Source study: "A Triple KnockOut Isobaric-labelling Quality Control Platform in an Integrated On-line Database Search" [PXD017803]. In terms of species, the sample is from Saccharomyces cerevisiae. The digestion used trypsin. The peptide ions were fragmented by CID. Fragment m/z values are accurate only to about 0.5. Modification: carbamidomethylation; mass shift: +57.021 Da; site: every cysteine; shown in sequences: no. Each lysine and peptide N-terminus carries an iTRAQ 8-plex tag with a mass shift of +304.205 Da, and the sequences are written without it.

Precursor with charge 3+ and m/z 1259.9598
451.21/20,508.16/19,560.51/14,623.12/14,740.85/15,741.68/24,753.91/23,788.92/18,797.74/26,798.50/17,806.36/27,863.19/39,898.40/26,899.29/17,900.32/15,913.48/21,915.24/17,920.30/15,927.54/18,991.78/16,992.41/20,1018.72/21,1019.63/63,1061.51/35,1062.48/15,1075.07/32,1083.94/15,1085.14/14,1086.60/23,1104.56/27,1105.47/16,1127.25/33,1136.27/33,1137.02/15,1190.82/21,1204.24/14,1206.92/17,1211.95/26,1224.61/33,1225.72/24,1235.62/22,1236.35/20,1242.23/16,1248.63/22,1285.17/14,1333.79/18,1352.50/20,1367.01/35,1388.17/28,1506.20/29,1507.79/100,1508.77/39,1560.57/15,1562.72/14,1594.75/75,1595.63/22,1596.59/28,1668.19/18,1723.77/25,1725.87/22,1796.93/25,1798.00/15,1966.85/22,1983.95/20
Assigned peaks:
451.21	y1
1061.51	y6
1224.61	y7
1507.79	y10
1594.75	y11
1723.77	y12
992.41	y15++
1206.92	y20++
1104.56	b9
1235.62	b10
740.85	b13++
806.36	b14++
863.19	b15++
898.40	b16++
1136.27	b21++
1075.07	y17-H2O++
1086.60	b9-H2O
1127.25	b21-H2O++
1204.24	b23-H2O++
1062.48	y6 M+1
1105.47	b9 M+1
1225.72	y7 M+1
1508.77	y10 M+1
1595.63	y11 M+1
Sequence: ALALGSSTVMMGGMLAGTTESPGEYFYQDGK
Match confidence: 0.90
Formula: C151[13C]14H261N39[15N]2O53S3
Theoretical neutral mass: 3776.8561 Da
Precursor mass error: +0.4 ppm
Share of listed intensity explained: 47%
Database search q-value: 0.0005
Order not shown by the fragments: A1-V9, G17-T19, P22-E24, F26-G30